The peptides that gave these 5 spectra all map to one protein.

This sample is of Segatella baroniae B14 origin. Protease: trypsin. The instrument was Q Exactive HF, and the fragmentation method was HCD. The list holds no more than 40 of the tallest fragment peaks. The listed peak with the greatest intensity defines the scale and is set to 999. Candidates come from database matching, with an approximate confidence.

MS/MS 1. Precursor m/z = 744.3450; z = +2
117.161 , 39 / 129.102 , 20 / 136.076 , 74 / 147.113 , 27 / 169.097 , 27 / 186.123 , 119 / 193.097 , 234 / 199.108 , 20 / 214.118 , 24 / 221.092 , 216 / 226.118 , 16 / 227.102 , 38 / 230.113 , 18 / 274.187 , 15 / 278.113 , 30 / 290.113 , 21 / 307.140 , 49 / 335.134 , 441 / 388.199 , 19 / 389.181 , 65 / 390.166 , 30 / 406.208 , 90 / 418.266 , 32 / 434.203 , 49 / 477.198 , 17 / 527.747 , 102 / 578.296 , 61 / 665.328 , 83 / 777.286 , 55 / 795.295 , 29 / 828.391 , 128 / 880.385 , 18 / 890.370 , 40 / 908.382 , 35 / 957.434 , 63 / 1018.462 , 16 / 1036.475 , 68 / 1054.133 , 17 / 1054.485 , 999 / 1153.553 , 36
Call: GYNVPEYSC[+57.0215]GTLK, high, 99%
Fragment annotation:
  147.113 y1+ +K
  418.266 y4+ +GTL
  578.296 y5+ +C[+57.0215]
  665.328 y6+ +S
  828.391 y7+ +Y
  957.434 y8+ +E
  1054.485 y9+ +P
  527.747 y9++
  1153.553 y10+ +V
  221.092 b2+ +GY
  335.134 b3+ +N
  434.203 b4+ +V
  129.102 y1-H2O+
  1036.475 y9-H2O+
  193.097 a2+
  307.140 a3+
  406.208 a4+
  186.123 int NV-CO
  199.108 int PE-CO
  214.118 int NV
  227.102 int PE
  278.113 int YN
  390.166 int PEY
  477.198 int PEYS
  136.076 Y immonium

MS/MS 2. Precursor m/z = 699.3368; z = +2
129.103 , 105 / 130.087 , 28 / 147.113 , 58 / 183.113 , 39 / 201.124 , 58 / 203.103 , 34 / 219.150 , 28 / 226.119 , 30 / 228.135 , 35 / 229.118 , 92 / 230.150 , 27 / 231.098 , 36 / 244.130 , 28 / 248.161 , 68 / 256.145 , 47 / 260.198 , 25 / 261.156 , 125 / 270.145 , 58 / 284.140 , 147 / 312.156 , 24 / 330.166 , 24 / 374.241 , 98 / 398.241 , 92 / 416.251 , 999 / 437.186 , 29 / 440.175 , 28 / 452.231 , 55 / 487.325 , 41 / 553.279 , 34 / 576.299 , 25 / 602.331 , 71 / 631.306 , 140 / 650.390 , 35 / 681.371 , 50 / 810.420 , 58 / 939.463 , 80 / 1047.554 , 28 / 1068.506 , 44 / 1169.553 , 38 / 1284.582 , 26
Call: LDTEEC[+57.0215]YIINK, high, 99%
Fragment annotation:
  147.113 y1+ +K
  261.156 y2+ +N
  374.241 y3+ +I
  487.325 y4+ +I
  650.390 y5+ +Y
  810.420 y6+ +C[+57.0215]
  939.463 y7+ +E
  1068.506 y8+ +E
  1169.553 y9+ +T
  1284.582 y10+ +D
  229.118 b2+ +LD
  330.166 b3+ +T
  129.103 y1-H2O+
  130.087 y1-NH3+
  244.130 y2-NH3+
  312.156 b3-H2O+
  201.124 a2+
  437.186 int C[+57.0215]YI

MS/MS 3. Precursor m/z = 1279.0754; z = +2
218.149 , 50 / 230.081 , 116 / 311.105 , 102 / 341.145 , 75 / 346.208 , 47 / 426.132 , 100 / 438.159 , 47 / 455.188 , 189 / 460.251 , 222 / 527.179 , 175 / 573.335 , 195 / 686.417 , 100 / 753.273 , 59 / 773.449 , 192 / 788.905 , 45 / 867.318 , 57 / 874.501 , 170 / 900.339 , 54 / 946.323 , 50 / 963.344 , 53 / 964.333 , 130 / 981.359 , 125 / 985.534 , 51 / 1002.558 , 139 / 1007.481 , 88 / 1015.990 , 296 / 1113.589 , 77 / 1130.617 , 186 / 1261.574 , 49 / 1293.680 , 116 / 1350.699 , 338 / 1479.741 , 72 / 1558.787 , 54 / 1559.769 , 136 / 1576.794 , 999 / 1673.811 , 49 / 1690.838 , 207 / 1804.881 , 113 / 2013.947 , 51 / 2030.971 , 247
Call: YM[+15.9949]DTPENNPEGYQQTSLLNQAK, high, 99%
Fragment annotation:
  218.149 y2+ +AK
  346.208 y3+ +Q
  460.251 y4+ +N
  573.335 y5+ +L
  686.417 y6+ +L
  773.449 y7+ +S
  874.501 y8+ +T
  1002.558 y9+ +Q
  1130.617 y10+ +Q
  1293.680 y11+ +Y
  1350.699 y12+ +G
  1479.741 y13+ +E
  1576.794 y14+ +P
  788.905 y14++
  1690.838 y15+ +N
  1804.881 y16+ +N
  2030.971 y18+ +PE
  1015.990 y18++
  311.105 b2+ +YM[+15.9949]
  426.132 b3+ +D
  527.179 b4+ +T
  753.273 b6+ +PE
  867.318 b7+ +N
  981.359 b8+ +N
  985.534 y9-NH3+
  1113.589 y10-NH3+
  1558.787 y14-H2O+
  1559.769 y14-NH3+
  1673.811 y15-NH3+
  2013.947 y18-NH3+
  1007.481 y18-NH3++
  963.344 b8-H2O+
  964.333 b8-NH3+
  341.145 int PEN
  455.188 int PENN

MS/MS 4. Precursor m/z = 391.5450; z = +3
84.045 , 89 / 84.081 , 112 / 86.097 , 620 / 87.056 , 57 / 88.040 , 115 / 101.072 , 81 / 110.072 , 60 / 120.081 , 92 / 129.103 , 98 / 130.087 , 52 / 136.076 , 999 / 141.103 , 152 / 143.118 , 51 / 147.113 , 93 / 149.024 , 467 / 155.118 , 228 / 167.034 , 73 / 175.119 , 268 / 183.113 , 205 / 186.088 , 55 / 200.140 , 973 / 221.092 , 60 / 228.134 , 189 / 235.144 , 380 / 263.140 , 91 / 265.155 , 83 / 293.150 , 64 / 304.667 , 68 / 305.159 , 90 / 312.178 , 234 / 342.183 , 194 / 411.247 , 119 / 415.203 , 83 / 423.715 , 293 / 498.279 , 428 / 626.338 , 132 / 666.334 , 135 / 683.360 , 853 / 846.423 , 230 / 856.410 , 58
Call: NIVYGQSVHR, high, 99%
Fragment annotation:
  175.119 y1+ +R
  312.178 y2+ +H
  411.247 y3+ +V
  498.279 y4+ +S
  626.338 y5+ +Q
  683.360 y6+ +G
  342.183 y6++
  846.423 y7+ +Y
  423.715 y7++
  228.134 b2+ +NI
  304.667 y5-H2O++
  305.159 y5-NH3++
  666.334 y6-NH3+
  415.203 y7-NH3++
  87.056 a1+
  200.140 a2+
  186.088 int GQ
  221.092 int YG
  235.144 int VY-CO
  263.140 int VY
  84.045 Q-NH3 immonium
  86.097 L/I immonium
  101.072 Q immonium
  110.072 H immonium
  136.076 Y immonium

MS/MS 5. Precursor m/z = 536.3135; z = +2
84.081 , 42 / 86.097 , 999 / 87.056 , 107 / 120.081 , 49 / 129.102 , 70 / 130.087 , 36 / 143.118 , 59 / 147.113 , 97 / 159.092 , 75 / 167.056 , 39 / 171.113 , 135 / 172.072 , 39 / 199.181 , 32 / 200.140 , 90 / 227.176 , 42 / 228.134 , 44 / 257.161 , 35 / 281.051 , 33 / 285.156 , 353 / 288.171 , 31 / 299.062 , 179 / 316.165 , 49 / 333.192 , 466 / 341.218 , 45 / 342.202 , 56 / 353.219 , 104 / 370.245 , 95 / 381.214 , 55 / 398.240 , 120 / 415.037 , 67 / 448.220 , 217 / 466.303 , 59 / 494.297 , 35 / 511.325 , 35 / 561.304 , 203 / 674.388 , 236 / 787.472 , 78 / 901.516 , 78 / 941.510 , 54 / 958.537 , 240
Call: IGNLLIDWK, high, 99%
Fragment annotation:
  147.113 y1+ +K
  333.192 y2+ +W
  448.220 y3+ +D
  561.304 y4+ +I
  674.388 y5+ +L
  787.472 y6+ +L
  901.516 y7+ +N
  958.537 y8+ +G
  171.113 b2+ +IG
  285.156 b3+ +N
  398.240 b4+ +L
  511.325 b5+ +L
  129.102 y1-H2O+
  130.087 y1-NH3+
  316.165 y2-NH3+
  941.510 y8-NH3+
  381.214 b4-NH3+
  494.297 b5-NH3+
  143.118 a2+
  257.161 a3+
  370.245 a4+
  172.072 int GN
  199.181 int LL-CO
  200.140 int NL-CO
  227.176 int LL
  228.134 int NL
  341.218 int NLL
  342.202 int LID
  84.081 K-NH3 immonium
  86.097 L/I immonium
  87.056 N immonium
  159.092 W immonium

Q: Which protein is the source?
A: Dipeptidyl peptidase IV (PBR_2849, D8DT96).

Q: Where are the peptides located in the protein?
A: LDTEECYIINK (49-59), IGNLLIDWK (100-108), NIVYGQSVHR (146-155), GYNVPEYSCGTLK (439-451), YMDTPENNPEGYQQTSLLNQAK (607-628).

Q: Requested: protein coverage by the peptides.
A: The peptides cover 65 of the 697 residues, i.e. 9%.